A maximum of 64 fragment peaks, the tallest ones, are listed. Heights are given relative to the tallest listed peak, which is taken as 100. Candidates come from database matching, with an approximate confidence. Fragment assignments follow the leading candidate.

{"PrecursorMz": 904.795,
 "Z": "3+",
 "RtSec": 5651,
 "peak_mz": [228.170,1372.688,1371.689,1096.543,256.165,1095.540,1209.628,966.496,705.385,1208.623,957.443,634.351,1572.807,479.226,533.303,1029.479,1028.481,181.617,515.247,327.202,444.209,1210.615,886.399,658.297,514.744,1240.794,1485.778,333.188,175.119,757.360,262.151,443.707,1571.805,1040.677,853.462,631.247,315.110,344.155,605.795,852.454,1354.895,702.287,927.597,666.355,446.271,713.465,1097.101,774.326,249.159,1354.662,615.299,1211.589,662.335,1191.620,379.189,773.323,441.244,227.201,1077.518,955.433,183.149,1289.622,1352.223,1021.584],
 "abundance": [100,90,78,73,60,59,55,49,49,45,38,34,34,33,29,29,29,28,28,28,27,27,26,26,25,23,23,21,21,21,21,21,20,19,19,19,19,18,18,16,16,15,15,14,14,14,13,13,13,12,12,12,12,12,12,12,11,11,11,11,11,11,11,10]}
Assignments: [(175.119, "y1"), (228.170, "a2"), (256.165, "b2"), (262.151, "y2"), (327.202, "b3"), (333.188, "y3"), (441.244, "b5"), (446.271, "y4"), (533.303, "y5"), (634.351, "y6"), (658.297, "b7"), (705.385, "y7"), (757.360, "b8"), (852.454, "y8"), (886.399, "b9"), (957.443, "b10"), (966.496, "y9"), (1028.481, "b11"), (1029.479, "b11 13C"), (1095.540, "y10"), (1096.543, "y10 13C"), (1208.623, "y11"), (1209.628, "y11 13C"), (1354.662, "y12-NH3"), (1371.689, "y12"), (1372.688, "y12 13C"), (1571.805, "y14"), (1572.807, "y14 13C")]
Peptide: (+57.02)-VVAGGGC(+57.02)VEAALSIYLENFATSLASR
Match confidence: leaning, 70%
Next best: none in contention

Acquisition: Sample source (organism): Drosophila melanogaster. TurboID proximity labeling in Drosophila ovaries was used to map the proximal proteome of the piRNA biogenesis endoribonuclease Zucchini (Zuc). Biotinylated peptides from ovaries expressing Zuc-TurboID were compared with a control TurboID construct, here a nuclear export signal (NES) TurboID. The sample: material: ovary; extract: streptavidin-enriched biotinylated peptides. Protein cleavage by trypsin. Precursors were fragmented using HCD; instrument: Orbitrap Eclipse.